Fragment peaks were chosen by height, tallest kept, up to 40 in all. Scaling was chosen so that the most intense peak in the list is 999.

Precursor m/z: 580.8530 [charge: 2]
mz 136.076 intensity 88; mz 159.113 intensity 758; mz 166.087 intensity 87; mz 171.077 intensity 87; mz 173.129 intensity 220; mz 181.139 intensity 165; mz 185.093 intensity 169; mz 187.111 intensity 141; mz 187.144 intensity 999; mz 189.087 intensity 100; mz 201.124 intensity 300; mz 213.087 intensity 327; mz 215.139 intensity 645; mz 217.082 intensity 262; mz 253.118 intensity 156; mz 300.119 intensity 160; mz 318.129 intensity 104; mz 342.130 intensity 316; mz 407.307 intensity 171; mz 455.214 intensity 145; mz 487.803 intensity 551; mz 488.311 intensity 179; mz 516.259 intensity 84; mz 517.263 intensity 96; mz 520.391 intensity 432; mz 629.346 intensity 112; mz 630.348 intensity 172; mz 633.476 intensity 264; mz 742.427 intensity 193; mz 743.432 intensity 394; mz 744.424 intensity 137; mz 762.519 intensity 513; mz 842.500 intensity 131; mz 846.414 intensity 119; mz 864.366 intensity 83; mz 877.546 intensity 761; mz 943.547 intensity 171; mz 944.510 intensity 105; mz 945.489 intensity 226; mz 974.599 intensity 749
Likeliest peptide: SVPDEIILLR[Label:13C(6)]
ID confidence: 99%
Runners-up: n/a
Mods: a heavy SILAC label on R10
Elemental formula: C46[13C]6H91N13O16
Precursor error: +0.6 ppm
From protein: Leucine-rich repeat-containing protein 40 (LRRC40, Q9H9A6)
Position in protein: 303-312
Taxon: Homo sapiens
Measured neutral mass: 1159.691 Da
Order not fixed by the main ion series: S1-V2
Matched peaks:
159.113 → a2
181.139 → y1
185.093 → internal PD-CO
213.087 → internal PD
342.130 → internal PDE
407.307 → y3
455.214 → internal PDEI
487.803 → y8²⁺
520.391 → y4
633.476 → y5
762.519 → y6
877.546 → y7
974.599 → y8

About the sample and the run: Sample species: Homo sapiens. Enzymatic digestion was performed using trypsin. Instrument: Q Exactive Plus, HCD.